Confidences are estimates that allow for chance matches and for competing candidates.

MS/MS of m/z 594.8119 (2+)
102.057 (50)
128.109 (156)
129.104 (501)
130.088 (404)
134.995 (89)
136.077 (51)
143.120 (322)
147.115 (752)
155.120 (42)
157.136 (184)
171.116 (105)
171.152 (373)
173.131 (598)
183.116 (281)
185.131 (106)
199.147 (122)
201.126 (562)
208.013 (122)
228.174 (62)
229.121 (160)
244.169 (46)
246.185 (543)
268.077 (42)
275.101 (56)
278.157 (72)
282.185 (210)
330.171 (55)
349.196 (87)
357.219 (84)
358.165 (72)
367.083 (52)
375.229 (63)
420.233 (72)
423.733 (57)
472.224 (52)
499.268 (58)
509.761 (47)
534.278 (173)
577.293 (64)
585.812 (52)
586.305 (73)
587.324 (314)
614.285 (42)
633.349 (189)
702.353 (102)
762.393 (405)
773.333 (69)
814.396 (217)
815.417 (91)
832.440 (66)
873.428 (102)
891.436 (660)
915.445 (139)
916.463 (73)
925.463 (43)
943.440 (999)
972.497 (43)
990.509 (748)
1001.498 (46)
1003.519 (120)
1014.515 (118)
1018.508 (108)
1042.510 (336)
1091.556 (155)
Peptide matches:
1) GLGDRWEEVK | 99%
Elemental formula: C52H81N15O17
Share of listed intensity explained: 43%
Bonds covered: 6 of 9
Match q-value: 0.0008
Cleavage: one end was not made by the enzyme
Order not fixed by the main ion series: G1-L2, G3-D4, W6-E7
Marked peaks: 102.057 [imm(E)], 129.104 [y1-H2O], 130.088 [y1-NH3], 143.120 [a2], 147.115 [y1], 171.116 [b2], 228.174 [y2-H2O], 246.185 [y2], 357.219 [y3-H2O], 358.165 [internal EEV], 375.229 [y3], 423.733 [y6++], 472.224 [b8++], 499.268 [b5], 509.761 [y8++], 585.812 [precursor-H2O++], 586.305 [precursor-NH3++], 814.396 [b7], 915.445 [a8], 943.440 [b8], 1014.515 [a9], 1018.508 [y8], 1042.510 [b9]

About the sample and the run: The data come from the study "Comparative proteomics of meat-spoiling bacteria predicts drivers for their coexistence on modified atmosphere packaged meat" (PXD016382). The sample: material: bacterial cells; medium: meat simulation medium; time: exponential growth phase. Enzymatic digestion was performed using trypsin. Recorded with HCD fragmentation (instrument: Q Exactive HF-X).